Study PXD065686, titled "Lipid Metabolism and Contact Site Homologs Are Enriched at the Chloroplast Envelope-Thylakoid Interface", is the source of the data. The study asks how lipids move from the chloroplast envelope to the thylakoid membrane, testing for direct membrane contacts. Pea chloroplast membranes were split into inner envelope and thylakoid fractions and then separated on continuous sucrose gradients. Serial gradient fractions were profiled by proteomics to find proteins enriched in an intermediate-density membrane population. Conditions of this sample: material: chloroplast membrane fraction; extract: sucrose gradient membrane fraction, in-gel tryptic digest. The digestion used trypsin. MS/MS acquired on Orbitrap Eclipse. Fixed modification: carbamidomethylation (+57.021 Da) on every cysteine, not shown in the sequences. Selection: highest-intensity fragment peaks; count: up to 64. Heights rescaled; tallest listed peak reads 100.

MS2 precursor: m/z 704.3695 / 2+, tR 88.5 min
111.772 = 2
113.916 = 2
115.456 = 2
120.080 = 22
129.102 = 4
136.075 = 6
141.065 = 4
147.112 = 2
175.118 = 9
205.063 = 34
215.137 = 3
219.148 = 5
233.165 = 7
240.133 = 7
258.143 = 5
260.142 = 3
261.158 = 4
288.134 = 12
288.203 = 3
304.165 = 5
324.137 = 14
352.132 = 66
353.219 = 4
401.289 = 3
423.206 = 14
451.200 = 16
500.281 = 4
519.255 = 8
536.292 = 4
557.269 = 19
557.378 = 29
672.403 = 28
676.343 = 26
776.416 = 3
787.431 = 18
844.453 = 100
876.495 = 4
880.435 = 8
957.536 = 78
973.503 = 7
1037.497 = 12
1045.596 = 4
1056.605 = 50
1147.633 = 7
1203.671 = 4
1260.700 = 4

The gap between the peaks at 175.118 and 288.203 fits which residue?
The spacing comes out at 113.085. That corresponds to leucine or isoleucine (L/I), residue mass 113.084.

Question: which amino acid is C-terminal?
Arginine, R.

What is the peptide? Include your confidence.
M(ox)GFVLGN(deam)DGVLLR
How sure: very high

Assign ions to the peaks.
120.080 imm F; 141.065 b2-CH4SO; 175.118 y1; 205.063 b2; 288.134 b3-CH4SO; 288.203 y2; 304.165 int. GFV; 324.137 a3; 352.132 b3; 401.289 y3; 423.206 a4; 451.200 b4; 557.378 y5; 672.403 y6; 787.431 y7; 844.453 y8; 957.536 y9; 1056.605 y10; 1203.671 y11; 1260.700 y12

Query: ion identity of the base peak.
m/z 844.453, ion y8, the last 8 residues (GNDGVLLR), charge 1+.

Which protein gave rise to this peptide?
Photosynthesis system II assembly factor Ycf48/Hcf136-like domain-containing protein (KIW84_074030, A0A9D4ZY36, Pisum sativum), residues 379 to 391.

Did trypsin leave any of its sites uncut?
None present.

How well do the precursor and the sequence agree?
The m/z should be 704.3687 in theory, so the error is +1.2 ppm.